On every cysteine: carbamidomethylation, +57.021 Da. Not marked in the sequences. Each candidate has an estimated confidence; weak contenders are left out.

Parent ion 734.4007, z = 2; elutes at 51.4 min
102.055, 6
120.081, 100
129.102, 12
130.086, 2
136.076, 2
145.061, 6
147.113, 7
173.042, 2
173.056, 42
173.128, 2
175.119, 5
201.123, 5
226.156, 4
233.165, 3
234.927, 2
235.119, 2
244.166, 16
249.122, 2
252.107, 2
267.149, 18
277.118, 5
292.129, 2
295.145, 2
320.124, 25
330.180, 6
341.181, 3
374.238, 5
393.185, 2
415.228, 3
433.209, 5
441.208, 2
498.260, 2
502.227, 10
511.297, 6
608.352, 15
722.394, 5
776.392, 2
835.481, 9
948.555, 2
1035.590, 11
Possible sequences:
  [Carbamyl]-EFISIINPHNLK - 99%
Elemental formula: C67H106N18O19; Calculated monoisotopic mass: 1466.7882 Da; Mass error: -0.9 ppm; Protein: Microtubule-actin cross-linking factor 1, isoforms 1/2/3/4/5 (MACF1, Q9UPN3); Residues: 2868-2879; Organism: Homo sapiens; Order not shown by the fragments: N10-L11
Identified fragments:
102.055 → imm. E
120.081 → imm. F
129.102 → y(1)-H2O
130.086 → y(1)-NH3
145.061 → a(1)
147.113 → y(1)
173.056 → b(1)
173.128 → internal IS-CO
201.123 → internal IS
235.119 → internal PH
252.107 → internal HN
292.129 → a(2)
320.124 → b(2)
374.238 → y(3)
433.209 → b(3)
502.227 → b(4)-H2O
511.297 → y(4)
608.352 → y(5)
722.394 → y(6)
835.481 → y(7)
948.555 → y(8)
1035.590 → y(9)

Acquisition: Organism: Homo sapiens. The sample: material: lung tissue; clinical group: adjacent non-tumor lung; method: label-free LC-MS/MS, Q Exactive, basic reversed-phase fractionation; fraction: bRPLC fraction 08. The digest was prepared with trypsin. Fragmentation was done with HCD.